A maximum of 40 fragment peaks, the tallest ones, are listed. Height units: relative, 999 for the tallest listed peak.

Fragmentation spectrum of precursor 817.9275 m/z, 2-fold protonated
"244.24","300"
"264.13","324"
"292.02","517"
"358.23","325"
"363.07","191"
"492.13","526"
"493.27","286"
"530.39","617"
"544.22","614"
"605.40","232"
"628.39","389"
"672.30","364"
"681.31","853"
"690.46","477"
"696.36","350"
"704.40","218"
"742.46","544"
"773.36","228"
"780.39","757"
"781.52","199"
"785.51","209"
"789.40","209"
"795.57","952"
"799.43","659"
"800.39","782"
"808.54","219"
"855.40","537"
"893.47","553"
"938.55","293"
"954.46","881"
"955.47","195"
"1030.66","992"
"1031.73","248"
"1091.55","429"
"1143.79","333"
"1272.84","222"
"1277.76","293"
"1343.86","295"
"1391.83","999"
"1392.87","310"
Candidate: [Carbamidomethyl]-YAAELHLVHWNPK - 0.75; else something else - 0.25
Observed mass: 1633.840 Da
Identified fragments:
  244.24 y2
  264.13 a2
  292.02 b2
  358.23 y3
  363.07 b3
  492.13 b4
  544.22 y4
  605.40 b5
  672.30 y11^2+
  681.31 y5
  696.36 b11^2+
  742.46 b6
  780.39 y6
  781.52 y6 iso1
  855.40 b7
  893.47 y7
  954.46 b8
  955.47 b8 iso1
  1030.66 y8
  1031.73 y8 iso1
  1091.55 b9
  1143.79 y9
  1272.84 y10
  1277.76 b10
  1343.86 y11

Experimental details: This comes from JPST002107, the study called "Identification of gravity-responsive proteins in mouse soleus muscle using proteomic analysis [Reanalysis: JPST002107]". The sample was sourced from Mus musculus. Recorded for this sample: strain: C57BL/6J; material: soleus muscle; treatment: spaceflight. Digested with trypsin. The instrument used was LTQ Orbitrap Elite. The fragment scans are low resolution (about ±0.5 m/z).